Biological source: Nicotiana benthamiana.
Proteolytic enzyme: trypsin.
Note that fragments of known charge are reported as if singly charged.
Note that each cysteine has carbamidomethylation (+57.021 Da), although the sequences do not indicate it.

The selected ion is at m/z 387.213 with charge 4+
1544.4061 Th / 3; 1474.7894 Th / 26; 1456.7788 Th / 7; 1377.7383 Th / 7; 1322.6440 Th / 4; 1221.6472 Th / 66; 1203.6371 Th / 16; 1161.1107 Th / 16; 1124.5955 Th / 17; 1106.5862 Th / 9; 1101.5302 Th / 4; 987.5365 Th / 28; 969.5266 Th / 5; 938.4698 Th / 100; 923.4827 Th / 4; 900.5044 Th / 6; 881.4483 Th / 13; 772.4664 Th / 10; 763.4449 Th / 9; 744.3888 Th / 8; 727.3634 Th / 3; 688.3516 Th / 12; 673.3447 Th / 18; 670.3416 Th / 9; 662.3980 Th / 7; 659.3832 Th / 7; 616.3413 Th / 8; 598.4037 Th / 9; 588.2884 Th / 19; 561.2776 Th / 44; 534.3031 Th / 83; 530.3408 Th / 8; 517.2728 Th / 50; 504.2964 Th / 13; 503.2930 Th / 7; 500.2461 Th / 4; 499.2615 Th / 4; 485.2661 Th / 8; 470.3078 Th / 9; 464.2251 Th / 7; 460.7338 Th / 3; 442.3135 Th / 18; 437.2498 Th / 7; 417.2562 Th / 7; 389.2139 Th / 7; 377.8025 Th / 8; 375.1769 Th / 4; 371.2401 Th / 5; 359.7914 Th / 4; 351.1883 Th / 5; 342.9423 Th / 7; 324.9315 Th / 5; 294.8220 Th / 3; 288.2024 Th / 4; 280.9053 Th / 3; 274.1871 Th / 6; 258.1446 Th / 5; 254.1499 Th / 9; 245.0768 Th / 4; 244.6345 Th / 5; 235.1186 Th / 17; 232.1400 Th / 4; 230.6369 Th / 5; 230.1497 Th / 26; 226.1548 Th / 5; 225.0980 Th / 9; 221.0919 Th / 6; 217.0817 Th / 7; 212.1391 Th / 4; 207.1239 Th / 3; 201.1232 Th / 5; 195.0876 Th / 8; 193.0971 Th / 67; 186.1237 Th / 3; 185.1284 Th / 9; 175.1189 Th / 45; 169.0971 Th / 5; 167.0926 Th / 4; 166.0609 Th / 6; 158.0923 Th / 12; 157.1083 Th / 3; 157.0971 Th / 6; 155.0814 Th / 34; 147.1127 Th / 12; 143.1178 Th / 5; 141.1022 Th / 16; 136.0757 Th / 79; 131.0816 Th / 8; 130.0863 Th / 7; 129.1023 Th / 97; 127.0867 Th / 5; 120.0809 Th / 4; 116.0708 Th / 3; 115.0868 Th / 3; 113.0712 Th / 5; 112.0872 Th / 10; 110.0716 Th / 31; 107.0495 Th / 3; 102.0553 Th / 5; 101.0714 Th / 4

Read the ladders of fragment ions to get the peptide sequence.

The precursor appears at m/z 387.213 with charge 4+; its neutral mass is 1544.823 Da.

y ions, from the C-terminus, starting at water plus a proton (19.018):
y1 175.1189: +156.1011 = R
y2 274.1871: +99.0682 = V
y3 437.2498: +163.0627 = Y
y4 534.3031: +97.0533 = P
y5 662.3980: +128.0949 = K
y6 763.4449: +101.0469 = T
y7 900.5044: +137.0595 = H
y8 987.5365: +87.0321 = S
y9 1124.5955: +137.0590 = H
y10 1221.6472: +97.0517 = P
y 1377.7383: +156.0911 = maybe R, or G + V; order not shown
y 1474.7894: +97.0511 = P
Remaining mass between the last y ion and MH+: 71.04 = A

These singly charged ions give only part of the sequence: AP<156.0911>PHSHTKPYVR.

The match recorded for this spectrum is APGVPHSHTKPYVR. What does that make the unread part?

156.0911 = GV (calculated 156.090)
The whole peptide comes to 1544.821 Da, against 1544.823 measured.

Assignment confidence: 99%
Annotation:
- 175.1189: y1
- 274.1871: y2
- 437.2498: y3
- 534.3031: y4
- 662.3980: y5
- 763.4449: y6
- 900.5044: y7
- 987.5365: y8
- 1124.5955: y9
- 1221.6472: y10
- 1377.7383: y12
- 1474.7894: y13
- 169.0971: b2
- 157.1083: y1-H2O
- 158.0923: y1-NH3
- 517.2728: y4-NH3
- 969.5266: y8-H2O
- 485.2661: y8-H2O²⁺
- 1106.5862: y9-H2O
- 1203.6371: y10-H2O
- 1456.7788: y13-H2O
- 141.1022: a2
- 254.1499: int(PGV)
- 688.3516: int(PHSHTK)
- 110.0716: imm H
- 112.0872: imm R-NH3
- 136.0757: imm Y